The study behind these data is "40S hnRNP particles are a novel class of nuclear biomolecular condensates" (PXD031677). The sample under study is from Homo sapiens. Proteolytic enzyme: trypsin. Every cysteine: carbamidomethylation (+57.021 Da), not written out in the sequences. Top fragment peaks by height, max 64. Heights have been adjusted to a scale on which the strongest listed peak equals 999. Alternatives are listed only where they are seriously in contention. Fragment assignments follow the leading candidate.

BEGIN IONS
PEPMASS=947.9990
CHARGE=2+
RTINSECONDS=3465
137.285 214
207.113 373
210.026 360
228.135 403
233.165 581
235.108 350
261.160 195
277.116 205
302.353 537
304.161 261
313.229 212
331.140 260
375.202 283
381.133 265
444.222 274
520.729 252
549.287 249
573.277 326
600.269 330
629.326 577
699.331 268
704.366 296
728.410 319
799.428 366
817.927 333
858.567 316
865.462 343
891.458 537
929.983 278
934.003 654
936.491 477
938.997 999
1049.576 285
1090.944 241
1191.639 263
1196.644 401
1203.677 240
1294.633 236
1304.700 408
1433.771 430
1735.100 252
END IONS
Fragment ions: y2 = 304.161, b5 = 600.269, y5 = 629.326, b6 = 699.331, y7 = 799.428, y8 = 936.491, y9 = 1049.576, y10 = 1196.644
Best hit: PPEEFVFIHAVPVEER
Match probability: 90%
Molecular formula: C89H131N21O25
Calculated mass: 1893.9625 Da
Error: +11.0 ppm
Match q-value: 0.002
Organism: Homo sapiens
Measured neutral mass: 1893.983 Da
Residues the ladder does not order: P1-F5, A10-V11, P12-E14, E15-R16